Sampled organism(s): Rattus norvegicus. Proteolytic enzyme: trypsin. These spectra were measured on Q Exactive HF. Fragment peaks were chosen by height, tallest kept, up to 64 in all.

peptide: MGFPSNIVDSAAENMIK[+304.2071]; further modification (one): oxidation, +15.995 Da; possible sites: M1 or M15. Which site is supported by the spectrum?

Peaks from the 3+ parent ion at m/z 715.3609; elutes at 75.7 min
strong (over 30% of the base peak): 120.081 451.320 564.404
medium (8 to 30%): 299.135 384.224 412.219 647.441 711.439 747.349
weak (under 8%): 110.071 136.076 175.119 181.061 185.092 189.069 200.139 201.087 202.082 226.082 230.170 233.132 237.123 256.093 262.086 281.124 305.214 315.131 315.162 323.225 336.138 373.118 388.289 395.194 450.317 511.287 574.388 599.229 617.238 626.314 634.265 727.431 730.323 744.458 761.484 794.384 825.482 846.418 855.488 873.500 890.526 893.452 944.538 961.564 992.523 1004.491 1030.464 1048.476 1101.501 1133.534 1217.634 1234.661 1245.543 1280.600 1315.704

MGFPSNIVDSAAENM[+15.9949]IK[+304.2071], modified at M15. With the modification on M15 there is a fit to y3 at 711.439, b7 at 747.349 and y4 at 825.482; with it on M1 there is not.

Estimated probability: 0.99
Identified fragments: 120.081 (imm. F), 185.092 (int(PS)), 189.069 (b2), 201.087 (int(AE)), 202.082 (int(SN)), 262.086 (int(NM[+15.9949])), 281.124 (int(PSN-18)), 299.135 (int(PSN)), 305.214 (whole tag), 315.131 (int(AEN)), 336.138 (b3), 412.219 (int(PSNI)), 451.320 (y1), 511.287 (int(PSNIV)), 564.404 (y2), 617.238 (b6-17), 626.314 (int(PSNIVD)), 634.265 (b6), 647.441 (y3-64), 711.439 (y3), 730.323 (b7-17), 747.349 (b7), 761.484 (y4-64), 825.482 (y4), 846.418 (b8), 890.526 (y5-64), 961.564 (y6-64), 1030.464 (b10-18), 1048.476 (b10), 1101.501 (b11-18), 1234.661 (y9-64)